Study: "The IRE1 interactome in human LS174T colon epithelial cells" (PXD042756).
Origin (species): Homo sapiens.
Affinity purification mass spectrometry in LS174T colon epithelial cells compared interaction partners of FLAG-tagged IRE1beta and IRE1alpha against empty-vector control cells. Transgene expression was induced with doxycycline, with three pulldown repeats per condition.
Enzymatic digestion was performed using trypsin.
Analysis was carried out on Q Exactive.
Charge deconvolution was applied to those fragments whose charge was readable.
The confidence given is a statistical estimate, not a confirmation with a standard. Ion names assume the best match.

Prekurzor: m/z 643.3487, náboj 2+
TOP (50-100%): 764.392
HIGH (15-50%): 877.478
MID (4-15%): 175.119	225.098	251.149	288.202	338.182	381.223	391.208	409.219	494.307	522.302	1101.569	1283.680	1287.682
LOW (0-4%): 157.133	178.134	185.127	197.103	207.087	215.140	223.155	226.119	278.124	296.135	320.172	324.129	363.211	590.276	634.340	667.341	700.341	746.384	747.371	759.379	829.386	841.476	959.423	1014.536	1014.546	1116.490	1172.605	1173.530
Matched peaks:
| m/z | ion |
|---|---|
| 764.39 | y6 |
| 877.48 | y7 |
| 1101.57 | y9 |
| 409.22 | b4 |
| 522.30 | b5 |
| 225.10 | internal SH |
| 494.31 | a5 |
| 381.22 | a4 |
| 288.20 | y2 |
| 175.12 | y1 |
| 251.15 | internal HL |
| 338.18 | internal SHL |
| 391.21 | b4-H2O |
| 296.14 | internal ASH |
| 1014.54 | y8 |
| 1172.61 | y10 |
| 223.16 | internal HL-CO |
| 747.37 | y6-NH3 |
| 197.10 | internal SH-CO |
| 157.13 | a2 |
| 185.13 | b2 |
| 634.34 | prec-H2O 2+ |
| 667.34 | y5 |
| 207.09 | internal SH-H2O |
| 746.38 | y6-H2O |
| 278.12 | internal ASH-H2O |
| 320.17 | internal SHL-H2O |
Top hit: IASHLPSYELR (99%)
PTMs: none
Calculated monoisotopic mass: 1284.6826 Da
Precursor mass error: +0.2 ppm
Intensity explained: 87%
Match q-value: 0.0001
Termini: one end was not made by the enzyme
Residues whose order the peaks leave open: S7-E9